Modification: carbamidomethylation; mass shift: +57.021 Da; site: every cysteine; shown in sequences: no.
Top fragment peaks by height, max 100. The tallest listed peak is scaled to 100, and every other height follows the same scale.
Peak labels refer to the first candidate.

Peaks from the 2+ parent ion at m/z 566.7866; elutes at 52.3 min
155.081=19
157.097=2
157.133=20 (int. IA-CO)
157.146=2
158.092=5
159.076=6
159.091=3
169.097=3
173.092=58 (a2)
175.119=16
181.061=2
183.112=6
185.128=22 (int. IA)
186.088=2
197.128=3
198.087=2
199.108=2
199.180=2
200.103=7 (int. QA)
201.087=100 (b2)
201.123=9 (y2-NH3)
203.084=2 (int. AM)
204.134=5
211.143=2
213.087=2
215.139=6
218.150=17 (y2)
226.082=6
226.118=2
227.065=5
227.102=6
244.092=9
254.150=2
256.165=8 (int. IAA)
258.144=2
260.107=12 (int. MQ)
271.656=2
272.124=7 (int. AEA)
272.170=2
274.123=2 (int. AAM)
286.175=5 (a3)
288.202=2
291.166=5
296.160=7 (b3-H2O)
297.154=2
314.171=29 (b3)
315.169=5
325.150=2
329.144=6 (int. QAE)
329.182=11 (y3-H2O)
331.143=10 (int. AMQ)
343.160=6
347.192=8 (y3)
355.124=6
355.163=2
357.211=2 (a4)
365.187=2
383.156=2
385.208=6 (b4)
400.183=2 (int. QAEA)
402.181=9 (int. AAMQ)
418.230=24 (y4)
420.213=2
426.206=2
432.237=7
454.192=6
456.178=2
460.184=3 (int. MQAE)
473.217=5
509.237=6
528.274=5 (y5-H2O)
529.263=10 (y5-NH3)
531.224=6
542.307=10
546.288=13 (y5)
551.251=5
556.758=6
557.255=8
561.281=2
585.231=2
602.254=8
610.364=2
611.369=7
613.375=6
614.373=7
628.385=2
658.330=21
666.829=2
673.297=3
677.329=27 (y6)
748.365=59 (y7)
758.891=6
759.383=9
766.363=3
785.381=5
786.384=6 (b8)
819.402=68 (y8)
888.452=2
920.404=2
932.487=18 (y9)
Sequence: AEIAAMQAEAK
Match confidence: confident, 99%
Formula: C47H81N13O17S; Monoisotopic mass: 1131.5594 Da; Precursor mass error: -0.7 ppm; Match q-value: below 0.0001; Precursor neutral mass: 1131.559 Da

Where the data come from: The study covers Alteromonas macleodii and Ruegeria pomeroyi DSS-3. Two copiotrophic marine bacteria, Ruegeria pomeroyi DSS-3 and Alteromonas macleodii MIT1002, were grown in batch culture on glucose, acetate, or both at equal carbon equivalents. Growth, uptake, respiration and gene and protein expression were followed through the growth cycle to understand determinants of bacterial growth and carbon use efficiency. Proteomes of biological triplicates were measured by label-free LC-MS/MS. Experimental condition: strain: DSS-3; material: cells; medium: acetate. The protease used was trypsin. MS used: Orbitrap Fusion.